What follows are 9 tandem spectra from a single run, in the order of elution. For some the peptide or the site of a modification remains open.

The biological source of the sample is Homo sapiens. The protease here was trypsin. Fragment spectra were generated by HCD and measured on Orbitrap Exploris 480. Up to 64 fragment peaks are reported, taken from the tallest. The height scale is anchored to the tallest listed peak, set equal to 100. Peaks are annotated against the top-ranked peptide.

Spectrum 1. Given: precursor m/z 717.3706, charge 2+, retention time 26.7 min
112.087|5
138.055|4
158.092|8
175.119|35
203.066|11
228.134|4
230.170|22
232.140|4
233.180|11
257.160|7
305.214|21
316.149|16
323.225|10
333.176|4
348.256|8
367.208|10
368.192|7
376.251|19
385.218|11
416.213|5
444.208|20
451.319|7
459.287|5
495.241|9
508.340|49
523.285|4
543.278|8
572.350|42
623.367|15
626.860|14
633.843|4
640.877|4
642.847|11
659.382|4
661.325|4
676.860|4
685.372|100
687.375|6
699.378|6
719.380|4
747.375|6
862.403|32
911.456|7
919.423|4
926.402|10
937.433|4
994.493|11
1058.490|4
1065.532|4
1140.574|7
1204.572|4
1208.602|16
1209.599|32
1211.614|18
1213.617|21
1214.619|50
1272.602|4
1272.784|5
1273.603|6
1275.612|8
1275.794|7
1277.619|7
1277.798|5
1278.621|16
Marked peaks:
451.319  y1 +K[TMTpro]
508.340  y2 +G
623.367  y3 +N[Deamidated]
911.456  y5 +C[Carbamidomethyl]Q
1058.490  y6 +M[Oxidation]
376.251  b1 +[TMTpro]-A
523.285  b2 +M[Oxidation]
926.402  b5 +C[Carbamidomethyl]QN[Deamidated]
994.493  y6-64
459.287  b2-64
747.375  b4-64
862.403  b5-64
919.423  b6-64
348.256  a1
685.372  prec-64^2
305.214  tag ion
Call: [TMTpro]-AM[Oxidation]C[Carbamidomethyl]QN[Deamidated]GK[TMTpro] (confidence 70%)

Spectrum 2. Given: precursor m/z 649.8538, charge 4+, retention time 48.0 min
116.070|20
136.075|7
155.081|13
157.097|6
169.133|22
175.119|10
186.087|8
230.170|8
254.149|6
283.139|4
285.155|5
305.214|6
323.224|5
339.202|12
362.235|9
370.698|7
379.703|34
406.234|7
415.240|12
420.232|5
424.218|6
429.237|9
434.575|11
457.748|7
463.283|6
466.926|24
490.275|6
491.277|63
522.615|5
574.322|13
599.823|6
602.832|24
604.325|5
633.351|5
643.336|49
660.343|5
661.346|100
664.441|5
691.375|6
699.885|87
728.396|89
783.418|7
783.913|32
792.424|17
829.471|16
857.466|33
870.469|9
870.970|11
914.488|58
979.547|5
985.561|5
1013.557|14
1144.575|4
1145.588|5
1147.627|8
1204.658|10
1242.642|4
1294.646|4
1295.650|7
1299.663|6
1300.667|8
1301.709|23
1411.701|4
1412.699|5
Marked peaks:
175.119  y1 +R
664.441  y3 +GK[TMTpro]
979.547  y6 +GEE
490.275  y6^2
1147.627  y8 +PA
574.322  y8^2
1204.658  y9 +G
602.832  y9^2
1301.709  y10 +P
434.575  y10^3
699.885  y11^2 +P
466.926  y11^3
728.396  y12^2 +G
792.424  y13^2 +Q
870.469  y15^2 +GV
362.235  b1 +[TMTpro]-G
491.277  b2 +E
604.325  b3 +P[Oxidation]
661.346  b4 +G
857.466  b6 +PV
914.488  b7 +G
1013.557  b8 +V
691.375  y11-17^2
783.418  y13-18^2
783.913  y13-17^2
643.336  b4-18
463.283  a2
633.351  a4
829.471  a6
985.561  a8
155.081  internal GP
157.097  internal VG
186.087  internal QG
254.149  internal GPV
283.139  internal QGP
285.155  internal GVQ
424.218  internal P[Oxidation]GPVG
305.214  tag ion
870.970  y15^2 isotope
Call: [TMTpro]-GEP[Oxidation]GPVGVQGPPGPAGEEGK[TMTpro]R (confidence 90%)

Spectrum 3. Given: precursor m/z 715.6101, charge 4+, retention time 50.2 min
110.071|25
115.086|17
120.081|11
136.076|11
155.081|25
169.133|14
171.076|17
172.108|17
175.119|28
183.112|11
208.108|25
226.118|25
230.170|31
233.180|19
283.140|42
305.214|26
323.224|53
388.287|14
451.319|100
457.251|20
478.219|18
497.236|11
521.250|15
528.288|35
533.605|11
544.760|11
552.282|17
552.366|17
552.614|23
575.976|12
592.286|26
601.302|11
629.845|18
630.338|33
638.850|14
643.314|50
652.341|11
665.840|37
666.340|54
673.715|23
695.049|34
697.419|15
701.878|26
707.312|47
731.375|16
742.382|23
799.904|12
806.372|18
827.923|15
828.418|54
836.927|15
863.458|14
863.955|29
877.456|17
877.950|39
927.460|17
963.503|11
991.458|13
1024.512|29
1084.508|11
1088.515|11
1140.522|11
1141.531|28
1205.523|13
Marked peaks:
175.119  y1 +R
521.250  y5
592.286  y6 +A
707.312  y7 +D
991.458  y10 +GQV
1088.515  y11 +P
544.760  y11^2
638.850  b8^2
836.927  b11^2 +W[Oxidation]HG
963.503  b14^2 +VPG
457.251  y5-64
528.288  y6-64
643.314  y7-64
742.382  y8-64
927.460  y10-64
1024.512  y11-64
629.845  b8-18^2
630.338  b8-17^2
731.375  b9-17^2
799.904  b10-17^2
827.923  b11-18^2
828.418  b11-17^2
877.456  b12-18^2
877.950  b12-17^2
283.140  internal PGQ
497.236  internal PGQVD
110.071  imm H
120.081  imm F
305.214  tag ion
Call: [TMTpro]-QPQFISRDW[Oxidation]HGVPGQVDAAM[Oxidation]AGR (confidence 30%) or [TMTpro]-QP[Oxidation]QFISRDWHGVPGQVDAAM[Oxidation]AGR (confidence 5%)
The site of the modification is ambiguous.

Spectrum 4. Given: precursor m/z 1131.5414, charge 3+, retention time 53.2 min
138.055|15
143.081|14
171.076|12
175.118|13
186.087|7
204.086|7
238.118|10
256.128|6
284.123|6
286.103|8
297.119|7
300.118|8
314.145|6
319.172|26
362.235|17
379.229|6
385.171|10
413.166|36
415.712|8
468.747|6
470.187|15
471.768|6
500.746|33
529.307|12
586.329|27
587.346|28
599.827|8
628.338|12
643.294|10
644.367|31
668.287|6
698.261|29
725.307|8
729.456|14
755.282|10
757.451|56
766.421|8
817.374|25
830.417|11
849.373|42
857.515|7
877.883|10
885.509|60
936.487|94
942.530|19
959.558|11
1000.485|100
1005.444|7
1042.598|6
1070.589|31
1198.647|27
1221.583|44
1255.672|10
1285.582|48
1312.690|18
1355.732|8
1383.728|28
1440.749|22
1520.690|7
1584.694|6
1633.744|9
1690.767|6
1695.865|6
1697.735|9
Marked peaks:
175.118  y1 +R
319.172  y3 +GS
529.307  y5 +PI
586.329  y6 +G
830.417  y8 +PM[Oxidation]
415.712  y8^2
1000.485  y10 +P[Oxidation]G
500.746  y10^2
1285.582  y13 +P[Oxidation]GD
643.294  y13^2
1584.694  y16 +P[Oxidation]GE
1697.735  y17 +P[Oxidation]
849.373  y17^2
877.883  y18^2 +G
1005.444  y21^2 +GPT
362.235  b1 +[TMTpro]-G
587.346  b3 +PQ
644.367  b4 +G
757.451  b5 +L
885.509  b6 +Q
942.530  b7 +G
1070.589  b8 +Q
1198.647  b9 +Q
1255.672  b10 +G
1312.690  b11 +G
1383.728  b12 +A
1440.749  b13 +G
1695.865  b16 +PTG
766.421  y8-64
936.487  y10-64
468.747  y10-64^2
1221.583  y13-64
1520.690  y16-64
1633.744  y17-64
817.374  y17-64^2
1690.767  y18-64
729.456  a5
857.515  a6
1042.598  a8
1355.732  a12
143.081  internal GP[Oxidation]-28
171.076  internal GP[Oxidation]
186.087  internal QG
238.118  internal GPT-18
256.128  internal GPT
284.123  internal GP[Oxidation]P[Oxidation]
286.103  internal P[Oxidation]GD
300.118  internal P[Oxidation]GE
314.145  internal QGQ
385.171  internal TGP[Oxidation]P[Oxidation]
413.166  internal P[Oxidation]P[Oxidation]GE
470.187  internal P[Oxidation]GEP[Oxidation]G
Call: [TMTpro]-GPQGLQGQQGGAGPTGP[Oxidation]P[Oxidation]GEP[Oxidation]GDP[Oxidation]GPM[Oxidation]GPIGSR (confidence 55%) or [TMTpro]-GPQGLQGQQGGAGPTGP[Oxidation]P[Oxidation]GEP[Oxidation]GDP[Oxidation]GP[Oxidation]MGPIGSR (confidence 20%)
The site of the modification is ambiguous.

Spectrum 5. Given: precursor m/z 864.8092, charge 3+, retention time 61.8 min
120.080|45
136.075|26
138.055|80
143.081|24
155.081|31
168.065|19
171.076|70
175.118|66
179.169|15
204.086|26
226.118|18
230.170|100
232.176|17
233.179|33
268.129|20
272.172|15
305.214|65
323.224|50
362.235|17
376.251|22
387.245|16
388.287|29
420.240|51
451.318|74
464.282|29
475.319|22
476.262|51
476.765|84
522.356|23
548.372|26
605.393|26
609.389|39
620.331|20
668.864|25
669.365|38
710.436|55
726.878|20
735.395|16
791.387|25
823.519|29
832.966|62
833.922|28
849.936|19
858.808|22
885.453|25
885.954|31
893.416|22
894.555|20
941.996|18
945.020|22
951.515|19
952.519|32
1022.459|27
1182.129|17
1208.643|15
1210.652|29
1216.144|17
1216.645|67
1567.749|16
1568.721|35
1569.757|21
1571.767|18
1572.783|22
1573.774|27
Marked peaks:
451.318  y1 +K[TMTpro]
522.356  y2 +A
609.389  y3 +S
710.436  y4 +T
823.519  y5 +L
894.555  y6 +A
420.240  b1 +[TMTpro]-D
893.416  b5
1022.459  b6 +E
849.936  b9^2 +K[TMTpro]TE[Methyl]
885.453  b10^2 +A
941.996  b11^2 +L
858.808  prec-18^3
305.214  tag ion
885.954  b10^2 isotope
Call: [TMTpro]-DSQEEEK[TMTpro]TE[Methyl]ALTSAK[TMTpro] (confidence 85%)

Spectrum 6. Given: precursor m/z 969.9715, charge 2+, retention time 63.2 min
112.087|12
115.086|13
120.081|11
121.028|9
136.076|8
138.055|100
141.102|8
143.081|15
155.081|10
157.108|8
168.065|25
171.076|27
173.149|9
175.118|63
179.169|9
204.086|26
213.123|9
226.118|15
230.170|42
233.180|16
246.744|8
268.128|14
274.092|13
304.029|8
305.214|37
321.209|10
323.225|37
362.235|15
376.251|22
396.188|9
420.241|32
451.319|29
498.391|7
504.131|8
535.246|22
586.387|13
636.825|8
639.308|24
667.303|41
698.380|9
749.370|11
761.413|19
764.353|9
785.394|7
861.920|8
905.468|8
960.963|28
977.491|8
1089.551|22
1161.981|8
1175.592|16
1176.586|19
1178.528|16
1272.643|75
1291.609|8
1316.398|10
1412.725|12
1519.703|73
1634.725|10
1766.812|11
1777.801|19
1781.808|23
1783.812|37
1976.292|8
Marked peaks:
175.118  y1 +R
535.246  y5
761.413  y7 +LL
977.491  y9 +SE
1175.592  y11 +PT
1272.643  y12 +P
636.825  y12^2
1519.703  y14 +SC[Carbamidomethyl]
420.241  b1 +[TMTpro]-N[Deamidated]
667.303  b3 +SC[Carbamidomethyl]
764.353  b4 +P
1178.528  b8
1291.609  b9 +L
157.108  y1-18
639.308  a3
960.963  prec-18^2
112.087  imm R-17
305.214  tag ion
1176.586  y11 isotope
Call: [TMTpro]-N[Deamidated]SC[Carbamidomethyl]PPTSELLGTSDR (confidence 99%)

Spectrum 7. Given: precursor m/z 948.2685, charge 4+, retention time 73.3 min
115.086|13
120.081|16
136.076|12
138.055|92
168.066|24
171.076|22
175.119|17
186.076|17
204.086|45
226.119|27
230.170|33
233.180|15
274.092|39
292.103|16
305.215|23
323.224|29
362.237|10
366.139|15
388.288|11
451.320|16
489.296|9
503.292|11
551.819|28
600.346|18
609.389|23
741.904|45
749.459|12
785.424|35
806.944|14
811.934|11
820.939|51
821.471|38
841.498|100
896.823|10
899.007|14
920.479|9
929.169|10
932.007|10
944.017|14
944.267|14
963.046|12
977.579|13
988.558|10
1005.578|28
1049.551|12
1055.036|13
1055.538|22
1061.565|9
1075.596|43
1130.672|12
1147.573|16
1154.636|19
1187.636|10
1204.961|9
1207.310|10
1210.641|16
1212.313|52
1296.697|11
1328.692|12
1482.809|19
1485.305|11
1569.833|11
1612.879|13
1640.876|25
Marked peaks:
451.320  y1 +K[TMTpro]
609.389  y3 +AS
821.471  y5 +PD
1130.672  y8 +PLV
841.498  y13^2
899.007  y14^2 +N[Deamidated]
963.046  y15^2 +Q
1075.596  y17^2 +PQ
1154.636  y19^2 +SA
896.823  y23^3
929.169  y24^3 +P
1005.578  b7
503.292  b7^2
551.819  b8^2 +P
600.346  b9^2 +P
1482.809  b12 +PAD
741.904  b12^2
1569.833  b13 +S
785.424  b13^2
1640.876  b14 +A
820.939  b14^2
1055.036  b18^2
1147.573  b20^2 +GQ
1485.305  b26^2
988.558  b7-17
811.934  b14-18^2
977.579  a7
1612.879  a14
944.017  prec-17^4
226.119  internal PQ
120.081  imm F
305.215  tag ion
944.267  prec-17^4 isotope
1055.538  b18^2 isotope
Call: [TMTpro]-TARPFGAPPPADSAPQQN[Deamidated]GQPLRPLVPDASK[TMTpro] (confidence 90%)

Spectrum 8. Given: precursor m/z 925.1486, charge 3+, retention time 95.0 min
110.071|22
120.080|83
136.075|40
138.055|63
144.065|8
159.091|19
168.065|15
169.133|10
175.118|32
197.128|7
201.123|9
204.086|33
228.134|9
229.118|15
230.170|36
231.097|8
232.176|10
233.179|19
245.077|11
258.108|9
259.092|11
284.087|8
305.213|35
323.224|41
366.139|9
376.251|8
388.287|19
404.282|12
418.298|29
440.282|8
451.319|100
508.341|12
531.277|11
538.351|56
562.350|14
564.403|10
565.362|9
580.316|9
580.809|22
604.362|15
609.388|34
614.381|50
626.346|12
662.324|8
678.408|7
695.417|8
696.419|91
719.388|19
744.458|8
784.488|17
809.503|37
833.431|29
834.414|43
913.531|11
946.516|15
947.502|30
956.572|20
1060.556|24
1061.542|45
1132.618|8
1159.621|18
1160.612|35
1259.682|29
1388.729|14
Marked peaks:
451.319  y1 +K[TMTpro]
538.351  y2 +S
609.388  y3 +A
696.419  y4 +S
809.503  y5 +I
956.572  y6 +F
418.298  b1 +[TMTpro]-L
604.362  b3 +GE
719.388  b4 +D
834.414  b5 +N[Deamidated]
947.502  b6 +I
1061.542  b7 +N
1160.612  b8 +V
1259.682  b9 +V
1388.729  b10 +E
678.408  y4-18
1132.618  a8
201.123  internal IS
228.134  internal IN
229.118  internal N[Deamidated]I
245.077  internal ED
258.108  internal EQ
120.080  imm F
305.213  tag ion
Call: [TMTpro]-LGEDN[Deamidated]INVVEGN[Deamidated]EQFISASK[TMTpro] (confidence 50%) or [TMTpro]-LGEDNIN[Deamidated]VVEGN[Deamidated]EQFISASK[TMTpro] (confidence 25%) or [TMTpro]-LGEDN[Deamidated]INVVEGNEQ[Deamidated]FISASK[TMTpro] (confidence 15%) or [TMTpro]-LGEDNIN[Deamidated]VVEGNEQ[Deamidated]FISASK[TMTpro] (confidence 10%)
The site of the modification is ambiguous.

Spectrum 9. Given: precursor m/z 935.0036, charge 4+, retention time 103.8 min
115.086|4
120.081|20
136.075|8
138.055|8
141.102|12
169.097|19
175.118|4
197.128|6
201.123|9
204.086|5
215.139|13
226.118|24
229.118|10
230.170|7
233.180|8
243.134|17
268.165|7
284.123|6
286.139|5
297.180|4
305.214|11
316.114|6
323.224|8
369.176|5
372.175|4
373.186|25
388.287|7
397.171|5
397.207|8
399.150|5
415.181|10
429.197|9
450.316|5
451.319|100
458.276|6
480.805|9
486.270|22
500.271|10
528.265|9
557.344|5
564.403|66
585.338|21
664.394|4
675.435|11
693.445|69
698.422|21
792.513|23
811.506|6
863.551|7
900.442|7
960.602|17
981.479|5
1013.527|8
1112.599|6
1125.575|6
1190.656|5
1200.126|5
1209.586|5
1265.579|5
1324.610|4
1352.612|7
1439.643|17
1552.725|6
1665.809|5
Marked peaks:
451.319  y1 +K[TMTpro]
564.403  y2 +L
693.445  y3 +E
792.513  y4 +V
863.551  y5 +A
960.602  y6 +P
480.805  y6^2
1190.656  y8 +DD
1200.126  y17^2
243.134  b2 +IE
372.175  b3 +E
429.197  b4 +G
528.265  b5 +V
900.442  b8 +PQF
1013.527  b9 +L
1112.599  b10 +V
675.435  y3-18
215.139  a2
500.271  a5
141.102  internal PA-28
169.097  internal PA
197.128  internal VP
201.123  internal IS
226.118  internal PQ
229.118  internal EV
268.165  internal PAV
284.123  internal DPA
286.139  internal EGV
316.114  internal EEG
373.186  internal PQF
397.207  internal PAVE
399.150  internal DDPA
415.181  internal EEGV
486.270  internal PQFL
585.338  internal PQFLV
664.394  internal SSGK[TMTpro]
698.422  internal PQFLVL
120.081  imm F
305.214  tag ion
Call: IEEGVPQFLVLISSGK[TMTpro]SDDEVDDPAVELK[TMTpro] (confidence 99%)